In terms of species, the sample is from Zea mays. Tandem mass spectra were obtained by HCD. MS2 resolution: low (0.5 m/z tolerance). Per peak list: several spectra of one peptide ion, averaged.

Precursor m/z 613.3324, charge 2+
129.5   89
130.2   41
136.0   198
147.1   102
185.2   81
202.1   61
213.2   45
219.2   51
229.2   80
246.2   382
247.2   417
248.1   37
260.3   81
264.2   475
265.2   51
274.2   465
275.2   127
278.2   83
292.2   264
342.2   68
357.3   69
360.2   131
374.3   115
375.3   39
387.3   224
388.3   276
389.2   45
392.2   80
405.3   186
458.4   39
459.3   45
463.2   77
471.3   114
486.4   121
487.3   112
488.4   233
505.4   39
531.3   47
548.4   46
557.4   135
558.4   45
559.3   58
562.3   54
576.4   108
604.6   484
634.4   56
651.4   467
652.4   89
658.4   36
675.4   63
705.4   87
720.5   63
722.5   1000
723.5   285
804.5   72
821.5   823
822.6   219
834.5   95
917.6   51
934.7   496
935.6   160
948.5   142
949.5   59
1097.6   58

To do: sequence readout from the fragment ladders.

The neutral mass calculated from the precursor m/z 613.3324 and charge 2+ is 1224.650 Da.

Stepping through the y ions from the C-terminus, beginning from water plus a proton (19.018):
y1 147.1: +128.1 = K/Q
y2 260.3: +113.2 = L/I
y3 374.3: +114.0 = N
y4 488.4: +114.1 = N
y5 651.4: +163.0 = Y
y6 722.5: +71.1 = A
y7 821.5: +99.0 = V
y8 934.7: +113.2 = L/I
y9 1097.6: +162.9 = Y
Gap between the last y ion and the whole peptide (MH+): 128.1 = K/Q

b series, reading in from the N-terminus, initial value a proton (1.007):
b2 292.2: +291.2 = possibly K/Q + Y
b3 405.3: +113.1 = L/I

Peptide matched to the spectrum: QYIVAYNNLK, computed mass 1224.650 Da. Telling L from I or K from Q takes more than these masses.

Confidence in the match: 99%
Labelled peaks: 130.2 y1-NH3 | 147.1 y1 | 260.3 y2 | 264.2 a2 | 274.2 b2-H2O | 292.2 b2 | 357.3 y3-NH3 | 374.3 y3 | 375.3 y3 13C | 387.3 b3-H2O | 388.3 b3-NH3 | 389.2 b3-NH3 13C | 405.3 b3 | 471.3 y4-NH3 | 486.4 b4-H2O | 488.4 y4 | 557.4 b5-H2O | 604.6 prec-H2O(2+) | 634.4 y5-NH3 | 651.4 y5 | 652.4 y5 13C | 705.4 y6-NH3 | 720.5 b6-H2O | 722.5 y6 | 723.5 y6 13C | 804.5 y7-NH3 | 821.5 y7 | 822.6 y7 13C | 834.5 b7-H2O | 917.6 y8-NH3 | 934.7 y8 | 935.6 y8 13C | 948.5 b8-H2O | 1097.6 y9